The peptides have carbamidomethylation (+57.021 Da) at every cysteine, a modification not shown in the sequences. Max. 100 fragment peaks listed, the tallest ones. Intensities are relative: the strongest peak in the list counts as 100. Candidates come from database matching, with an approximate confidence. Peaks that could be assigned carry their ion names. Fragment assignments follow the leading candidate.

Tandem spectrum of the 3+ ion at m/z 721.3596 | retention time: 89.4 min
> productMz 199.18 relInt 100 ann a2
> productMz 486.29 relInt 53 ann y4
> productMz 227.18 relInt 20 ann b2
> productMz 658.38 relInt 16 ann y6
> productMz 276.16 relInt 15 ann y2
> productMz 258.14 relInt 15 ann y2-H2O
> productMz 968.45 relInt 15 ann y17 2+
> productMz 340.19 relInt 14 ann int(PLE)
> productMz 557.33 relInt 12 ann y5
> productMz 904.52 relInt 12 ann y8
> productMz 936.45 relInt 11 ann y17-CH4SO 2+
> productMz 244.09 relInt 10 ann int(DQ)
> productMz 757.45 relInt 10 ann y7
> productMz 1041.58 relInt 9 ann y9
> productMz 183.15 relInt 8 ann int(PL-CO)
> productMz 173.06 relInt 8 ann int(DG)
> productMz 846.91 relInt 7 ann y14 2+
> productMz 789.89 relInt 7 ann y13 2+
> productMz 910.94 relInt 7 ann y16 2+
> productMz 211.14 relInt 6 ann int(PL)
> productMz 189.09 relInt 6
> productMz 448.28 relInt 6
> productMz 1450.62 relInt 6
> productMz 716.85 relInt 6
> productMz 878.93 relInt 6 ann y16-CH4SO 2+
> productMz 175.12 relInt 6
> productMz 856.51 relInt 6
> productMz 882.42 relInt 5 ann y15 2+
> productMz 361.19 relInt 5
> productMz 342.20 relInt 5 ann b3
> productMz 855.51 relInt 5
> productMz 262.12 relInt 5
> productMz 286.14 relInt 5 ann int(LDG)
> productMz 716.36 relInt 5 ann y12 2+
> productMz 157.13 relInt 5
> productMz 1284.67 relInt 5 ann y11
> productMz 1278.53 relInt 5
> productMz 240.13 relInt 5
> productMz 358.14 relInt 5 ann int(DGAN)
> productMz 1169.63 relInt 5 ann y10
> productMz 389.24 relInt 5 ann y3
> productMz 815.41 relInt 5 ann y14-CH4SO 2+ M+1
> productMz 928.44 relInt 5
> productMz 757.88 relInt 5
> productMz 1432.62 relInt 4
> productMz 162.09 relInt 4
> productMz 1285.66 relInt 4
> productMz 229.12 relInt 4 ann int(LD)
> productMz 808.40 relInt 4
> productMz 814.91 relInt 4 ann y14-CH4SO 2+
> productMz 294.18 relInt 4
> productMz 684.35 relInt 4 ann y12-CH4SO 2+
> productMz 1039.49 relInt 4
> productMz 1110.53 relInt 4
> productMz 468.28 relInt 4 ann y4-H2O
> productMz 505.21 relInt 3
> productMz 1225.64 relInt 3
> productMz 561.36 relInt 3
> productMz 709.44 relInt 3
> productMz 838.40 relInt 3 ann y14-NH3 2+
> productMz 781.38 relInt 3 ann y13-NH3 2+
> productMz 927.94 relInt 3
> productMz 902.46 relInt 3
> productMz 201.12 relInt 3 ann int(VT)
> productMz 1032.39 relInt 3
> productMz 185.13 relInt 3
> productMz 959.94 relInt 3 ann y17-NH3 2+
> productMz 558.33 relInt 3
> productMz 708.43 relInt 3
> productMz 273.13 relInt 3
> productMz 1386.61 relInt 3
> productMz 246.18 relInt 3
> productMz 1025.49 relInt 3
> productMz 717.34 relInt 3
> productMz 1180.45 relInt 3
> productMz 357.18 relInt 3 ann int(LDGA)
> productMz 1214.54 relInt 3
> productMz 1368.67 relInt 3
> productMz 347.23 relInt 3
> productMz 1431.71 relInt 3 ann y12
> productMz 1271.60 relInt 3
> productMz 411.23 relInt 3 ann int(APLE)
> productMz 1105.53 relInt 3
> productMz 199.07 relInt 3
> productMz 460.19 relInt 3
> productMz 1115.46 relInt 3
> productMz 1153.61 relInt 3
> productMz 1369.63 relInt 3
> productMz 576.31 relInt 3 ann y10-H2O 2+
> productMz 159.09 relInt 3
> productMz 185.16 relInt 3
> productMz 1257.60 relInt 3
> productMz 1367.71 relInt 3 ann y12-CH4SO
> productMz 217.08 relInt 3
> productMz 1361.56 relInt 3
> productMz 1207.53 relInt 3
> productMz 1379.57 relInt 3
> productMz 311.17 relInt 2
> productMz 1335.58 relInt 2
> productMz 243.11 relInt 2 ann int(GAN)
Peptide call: LLDGANFM(+15.99)DQHFVTAPLEK (confidence 0.99)
Chemical formula: C97H148N24O30S; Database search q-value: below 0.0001; Measured neutral mass: 2161.057 Da

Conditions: The biological source of the sample is Bombyx mori. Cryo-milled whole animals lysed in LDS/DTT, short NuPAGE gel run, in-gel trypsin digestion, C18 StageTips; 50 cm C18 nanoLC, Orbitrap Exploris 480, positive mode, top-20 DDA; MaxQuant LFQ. Proteolytic enzyme: trypsin. For these measurements the instrument was Orbitrap Exploris 480 and fragmentation was done by HCD.